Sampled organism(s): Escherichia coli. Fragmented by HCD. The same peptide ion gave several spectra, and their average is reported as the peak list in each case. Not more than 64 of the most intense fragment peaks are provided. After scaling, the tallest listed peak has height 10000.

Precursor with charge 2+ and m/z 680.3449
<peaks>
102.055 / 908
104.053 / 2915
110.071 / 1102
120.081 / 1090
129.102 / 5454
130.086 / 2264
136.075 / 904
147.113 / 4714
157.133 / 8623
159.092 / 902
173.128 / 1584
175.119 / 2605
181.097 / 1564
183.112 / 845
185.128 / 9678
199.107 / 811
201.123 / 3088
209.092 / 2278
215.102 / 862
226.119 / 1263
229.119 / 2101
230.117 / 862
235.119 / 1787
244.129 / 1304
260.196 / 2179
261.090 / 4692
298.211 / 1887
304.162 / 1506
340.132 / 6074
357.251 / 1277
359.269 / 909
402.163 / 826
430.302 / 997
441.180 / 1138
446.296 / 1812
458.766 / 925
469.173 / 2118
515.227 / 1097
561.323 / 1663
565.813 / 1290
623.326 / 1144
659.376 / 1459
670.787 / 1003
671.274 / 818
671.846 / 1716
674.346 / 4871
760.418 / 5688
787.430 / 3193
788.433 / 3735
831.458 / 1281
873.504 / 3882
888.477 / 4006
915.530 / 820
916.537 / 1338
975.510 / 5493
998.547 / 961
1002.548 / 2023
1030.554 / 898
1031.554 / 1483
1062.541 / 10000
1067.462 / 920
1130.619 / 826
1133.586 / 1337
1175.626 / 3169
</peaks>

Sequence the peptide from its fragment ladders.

The uncharged mass of the precursor at m/z 680.3449 (2+) is 1358.675 Da.

y series, read from the C-terminus, beginning at water plus a proton (19.018):
y1 147.113: +128.095 = K
y2 260.196: +113.083 = L/I
y3 359.269: +99.073 = V
y4 430.302: +71.033 = A
y6 659.376: +229.074 = maybe D + N; order not shown
y7 760.418: +101.042 = T
y8 873.504: +113.086 = L/I
y9 1002.548: +129.044 = E
y10 1133.586: +131.038 = M
Subtract the last y ion from the whole peptide (MH+): 226.10 = maybe E + P; order not shown

That gives <226.10>MELT<229.074>AVLK; these steps do not settle the rest. Read L as L or I.

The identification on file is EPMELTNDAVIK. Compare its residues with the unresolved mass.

- EP: calculated 226.095, observed 226.10
- ND: calculated 229.070, observed 229.074
Total: 1358.675 Da calculated, 1358.675 Da from the precursor.

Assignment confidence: confident
What each peak is: 147.113 y1 | 260.196 y2 | 359.269 y3 | 430.302 y4 | 659.376 y6 | 760.418 y7 | 873.504 y8 | 1002.548 y9 | 1133.586 y10 | 129.102 y1-H2O | 130.086 y1-NH3 | 209.092 b2-H2O | 340.132 b3-H2O | 469.173 b4-H2O | 102.055 a1 | 199.107 a2 | 402.163 int TNDA | 104.053 imm. M